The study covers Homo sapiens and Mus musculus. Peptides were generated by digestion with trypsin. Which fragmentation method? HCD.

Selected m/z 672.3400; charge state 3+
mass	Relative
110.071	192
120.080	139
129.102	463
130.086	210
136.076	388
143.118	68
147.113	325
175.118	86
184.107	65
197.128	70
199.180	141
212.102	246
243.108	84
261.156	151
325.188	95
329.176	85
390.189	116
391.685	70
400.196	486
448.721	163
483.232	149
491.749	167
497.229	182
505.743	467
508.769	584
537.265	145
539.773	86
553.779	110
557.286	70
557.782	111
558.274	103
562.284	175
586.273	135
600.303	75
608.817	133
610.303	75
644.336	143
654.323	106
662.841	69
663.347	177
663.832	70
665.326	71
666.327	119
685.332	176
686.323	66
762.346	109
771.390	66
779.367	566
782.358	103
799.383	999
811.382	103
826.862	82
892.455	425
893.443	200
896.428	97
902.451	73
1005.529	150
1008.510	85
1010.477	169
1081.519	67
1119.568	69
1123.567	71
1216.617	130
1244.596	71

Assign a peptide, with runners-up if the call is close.
HRYEVNPNLINQFENK (99%)

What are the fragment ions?
b6 at 799.383 | y6 at 779.367 | b6^2 at 400.196 | b8^2 at 505.743 | y1-H2O at 129.102 | y7 at 892.455 | immonium Y at 136.076 | y1 at 147.113 | int. NP at 212.102 | y1-NH3 at 130.086 | immonium H at 110.071 | b8-NH3^2 at 497.229 | b5 at 685.332 | b9^2 at 562.284 | b8 at 1010.477 | b7^2 at 448.721 | y2 at 261.156 | y8 at 1005.529 | y4 at 537.265 | immonium F at 120.080 | b4 at 586.273 | y10^2 at 608.817 | y10 at 1216.617 | precursor-H2O^3 at 666.327 | y6^2 at 390.189 | y6-NH3 at 762.346 | a4 at 558.274 | b6-NH3 at 782.358 | b7 at 896.428 | int. PNL at 325.188 | int. NQ at 243.108 | y10-NH3^2 at 600.303 | b9 at 1123.567 | y5 at 665.326 | b6-NH3^2 at 391.685 | y9 at 1119.568 | y13-NH3^2 at 771.390 | int. NP-CO at 184.107

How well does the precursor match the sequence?
The computed m/z is 672.3413; the error is therefore -1.9 ppm.

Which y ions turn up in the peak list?
y1, y2, y4, y5, y6, y7, y8, y9 and y10.

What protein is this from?
CTP synthase 2 (Ctps2, P70303, Mus musculus), residues 480 to 495.